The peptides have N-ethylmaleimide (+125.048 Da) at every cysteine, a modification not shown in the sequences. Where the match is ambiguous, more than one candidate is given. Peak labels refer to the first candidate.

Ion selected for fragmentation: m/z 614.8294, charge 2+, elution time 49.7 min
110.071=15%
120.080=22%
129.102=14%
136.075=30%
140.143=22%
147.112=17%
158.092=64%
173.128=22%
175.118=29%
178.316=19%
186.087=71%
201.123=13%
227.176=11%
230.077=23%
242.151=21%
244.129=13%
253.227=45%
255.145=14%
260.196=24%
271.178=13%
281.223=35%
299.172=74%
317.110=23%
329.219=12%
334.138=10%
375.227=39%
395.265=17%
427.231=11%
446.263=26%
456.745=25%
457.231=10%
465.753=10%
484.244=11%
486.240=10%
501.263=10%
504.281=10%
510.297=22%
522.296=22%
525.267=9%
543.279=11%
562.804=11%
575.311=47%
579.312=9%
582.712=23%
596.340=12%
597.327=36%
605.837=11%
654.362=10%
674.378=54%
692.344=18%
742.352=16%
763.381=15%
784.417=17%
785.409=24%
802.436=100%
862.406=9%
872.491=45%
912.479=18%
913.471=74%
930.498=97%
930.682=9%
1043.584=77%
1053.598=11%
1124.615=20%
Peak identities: y1 +K (147.112), y2 +L (260.196), y3 +D (375.227), y4 +A (446.263), y5 +E (575.311), y6 +V (674.378), y7 +Q (802.436), y8 +Q (930.498), y8^2+ (465.753), y9 +L (1043.584), y9^2+ (522.296), b2 +NA (186.087), b3 +L (299.172), b4 +Q (427.231), b6 +QV (654.362), y1-H2O (129.102), y7-H2O (784.417), y7-NH3 (785.409), y8-H2O (912.479), y8-NH3 (913.471), y8-H2O^2+ (456.745), a2 (158.092), a3 (271.178), parent-H2O^2+ (605.837), int. LQ (242.151)
Interpretation: NALQQVEADLK
P(correct): 0.99
PTMs: none | Calculated mass: 1227.6459 Da | Share of listed intensity explained: 58% | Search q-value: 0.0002

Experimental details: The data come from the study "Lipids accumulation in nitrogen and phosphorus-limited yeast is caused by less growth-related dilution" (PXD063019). The study's record names Yarrowia lipolytica and Rhodotorula toruloides. The sample was digested using trypsin. Note that fragmentation was by HCD.